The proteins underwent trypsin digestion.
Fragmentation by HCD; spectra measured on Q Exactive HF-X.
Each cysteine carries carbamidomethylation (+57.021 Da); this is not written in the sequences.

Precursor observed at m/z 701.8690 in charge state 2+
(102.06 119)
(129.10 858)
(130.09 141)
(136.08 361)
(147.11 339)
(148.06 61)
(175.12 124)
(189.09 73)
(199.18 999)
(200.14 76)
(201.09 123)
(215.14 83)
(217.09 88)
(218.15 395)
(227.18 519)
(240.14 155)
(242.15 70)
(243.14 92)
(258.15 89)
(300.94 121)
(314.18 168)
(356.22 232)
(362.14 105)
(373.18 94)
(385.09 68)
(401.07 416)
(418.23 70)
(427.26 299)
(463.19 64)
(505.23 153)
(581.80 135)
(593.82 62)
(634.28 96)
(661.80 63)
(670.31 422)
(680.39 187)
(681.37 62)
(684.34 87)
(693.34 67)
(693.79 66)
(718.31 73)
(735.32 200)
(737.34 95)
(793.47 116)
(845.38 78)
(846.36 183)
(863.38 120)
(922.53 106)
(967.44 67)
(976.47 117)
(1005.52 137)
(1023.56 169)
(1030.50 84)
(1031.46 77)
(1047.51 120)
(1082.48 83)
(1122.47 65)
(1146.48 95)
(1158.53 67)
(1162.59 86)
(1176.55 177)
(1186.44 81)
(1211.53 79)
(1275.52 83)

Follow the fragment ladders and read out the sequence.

A neutral mass of 1401.723 Da follows from the precursor at m/z 701.8690 with charge 2+.

The y ladder begins at 19.018 (water plus a proton) and is read from the C-terminus:
y1 148.06: +129.04 = E
y 505.23: +357.17 = an open gap
y 634.28: +129.05 = E
y 735.32: +101.04 = T
y 863.38: +128.06 = Q
y 976.47: +113.09 = L/I
y 1047.51: +71.04 = A
y 1176.55: +129.04 = E
From the end of the y ladder to the whole peptide (MH+): 226.18 = possibly L/I + L/I

b series, read from the N-terminus, beginning at a proton (1.007):
b2 227.18: +226.17 = possibly L/I + L/I
b3 356.22: +129.04 = E
b4 427.26: +71.04 = A

So far the sequence reads [226.17 Da]EALQTE[357.17 Da]E, with masses in place of the unread parts. Leu and Ile weigh the same, so both are written L.

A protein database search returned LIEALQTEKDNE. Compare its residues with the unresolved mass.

226.17: LI, 226.168 by calculation
357.17: KDN, 357.165 by calculation
Total: 1401.699 Da calculated, 1401.723 Da from the precursor.

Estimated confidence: very high, 99%
Peak labels: E immonium (102.06), y1 (148.06), a2 (199.18), b2 (227.18), int. IEA (314.18), b3 (356.22), int. EKD (373.18), b4 (427.26), y4 (505.23), y5 (634.28), y6-NH3 (718.31), y6 (735.32), y7-H2O (845.38), y7-NH3 (846.36), y7 (863.38), y8 (976.47), y9 (1047.51), y10 (1176.55)